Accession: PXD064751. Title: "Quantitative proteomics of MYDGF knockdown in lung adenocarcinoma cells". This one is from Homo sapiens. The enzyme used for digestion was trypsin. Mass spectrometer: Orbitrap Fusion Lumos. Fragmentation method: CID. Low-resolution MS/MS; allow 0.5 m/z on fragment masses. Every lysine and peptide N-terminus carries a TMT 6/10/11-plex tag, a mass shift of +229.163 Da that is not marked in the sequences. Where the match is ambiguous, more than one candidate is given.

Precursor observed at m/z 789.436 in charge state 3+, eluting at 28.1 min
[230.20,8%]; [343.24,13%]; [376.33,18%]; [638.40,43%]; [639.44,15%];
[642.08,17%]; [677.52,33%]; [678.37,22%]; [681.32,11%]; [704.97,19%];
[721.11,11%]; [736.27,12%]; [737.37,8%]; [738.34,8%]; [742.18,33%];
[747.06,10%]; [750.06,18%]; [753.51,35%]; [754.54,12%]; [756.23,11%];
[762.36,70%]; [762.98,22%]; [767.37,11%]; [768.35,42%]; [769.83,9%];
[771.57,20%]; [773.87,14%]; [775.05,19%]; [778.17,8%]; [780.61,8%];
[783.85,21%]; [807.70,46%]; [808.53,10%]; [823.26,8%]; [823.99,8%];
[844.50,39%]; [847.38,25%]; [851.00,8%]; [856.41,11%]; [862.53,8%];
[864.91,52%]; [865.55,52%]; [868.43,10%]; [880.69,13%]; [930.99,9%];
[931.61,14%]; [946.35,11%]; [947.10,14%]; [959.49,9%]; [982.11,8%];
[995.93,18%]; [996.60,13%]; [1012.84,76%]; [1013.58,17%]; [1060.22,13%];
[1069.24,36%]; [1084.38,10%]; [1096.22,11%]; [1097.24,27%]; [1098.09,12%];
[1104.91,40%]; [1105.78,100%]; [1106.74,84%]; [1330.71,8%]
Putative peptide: IYTNYEAGKDDYVK, near certain, 99%
Chemical formula: C100[13C]12H171N20[15N]3O32 | Monoisotopic mass: 2365.2774 Da | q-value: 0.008 | Neutral mass: 2365.286 Da
Explained peaks: y1 +K 376.33 | y3 +YV 638.40 | y4 +D 753.51 | y5 +D 868.43 | y7^2+ +GK 642.08 | y8^2+ +A 677.52 | y9^2+ +E 742.18 | y10^2+ +Y 823.26 | y11^2+ +N 880.69 | y12^2+ +T 930.99 | y13^2+ +Y 1012.84 | b1 +I 343.24 | b6 1013.58 | b9^2+ +AGK 750.06 | b10^2+ +D 807.70 | b11^2+ +D 864.91 | b13^2+ +YV 995.93 | prec-H2O^3+ 783.85 | y3 13C 639.44 | y4 13C 754.54